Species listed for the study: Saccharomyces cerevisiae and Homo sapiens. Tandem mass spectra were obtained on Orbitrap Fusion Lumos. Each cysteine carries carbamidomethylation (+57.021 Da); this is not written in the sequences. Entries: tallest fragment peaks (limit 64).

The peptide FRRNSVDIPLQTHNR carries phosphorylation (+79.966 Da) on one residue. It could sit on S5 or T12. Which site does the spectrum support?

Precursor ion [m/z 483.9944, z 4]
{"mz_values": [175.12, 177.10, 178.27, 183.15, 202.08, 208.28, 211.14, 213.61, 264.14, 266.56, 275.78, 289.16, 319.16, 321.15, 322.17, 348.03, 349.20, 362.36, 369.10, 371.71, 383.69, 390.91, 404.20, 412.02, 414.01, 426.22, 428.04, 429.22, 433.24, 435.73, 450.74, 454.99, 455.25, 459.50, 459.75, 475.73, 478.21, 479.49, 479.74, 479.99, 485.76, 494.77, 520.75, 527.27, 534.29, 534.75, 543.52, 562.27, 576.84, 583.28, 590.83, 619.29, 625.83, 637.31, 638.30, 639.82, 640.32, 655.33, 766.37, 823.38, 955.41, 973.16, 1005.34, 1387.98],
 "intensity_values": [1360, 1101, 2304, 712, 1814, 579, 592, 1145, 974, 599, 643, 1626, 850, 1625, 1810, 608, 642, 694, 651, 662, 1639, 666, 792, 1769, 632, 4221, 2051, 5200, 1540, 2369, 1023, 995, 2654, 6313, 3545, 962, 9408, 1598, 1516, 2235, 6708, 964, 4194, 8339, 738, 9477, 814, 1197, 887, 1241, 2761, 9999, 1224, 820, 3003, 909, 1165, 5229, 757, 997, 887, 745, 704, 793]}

Modification site S5, peptide FRRNS(+79.97)VDIPLQTHNR. b7++ at 478.21, y4+ at 527.27 and b8++ at 534.75 can be matched with the modification on S5, but not with it on T12.

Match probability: 0.99
Peak labels: 175.12 [y1+], 183.15 [internal IP-CO], 211.14 [internal IP], 213.61 [y3++], 264.14 [y4++], 289.16 [y2+], 319.16 [y5-H2O++], 322.17 [b5-H3PO4++], 371.71 [b6-H3PO4++], 426.22 [y3+], 429.22 [b7-H3PO4++], 433.24 [y7++], 459.50 [parent-H3PO4++++], 459.75 [parent-H3PO4++++ 13C], 478.21 [b7++], 479.49 [parent-H2O++++], 479.74 [parent-NH3++++], 479.99 [parent-NH3++++ 13C], 485.76 [b8-H3PO4++], 527.27 [y4+], 534.29 [b9-H3PO4++], 534.75 [b8++], 583.28 [b9++], 590.83 [b10-H3PO4++], 637.31 [y5-H2O+], 638.30 [y5-NH3+], 639.82 [b10++], 640.32 [b10++ 13C], 655.33 [y5+], 955.41 [b7+]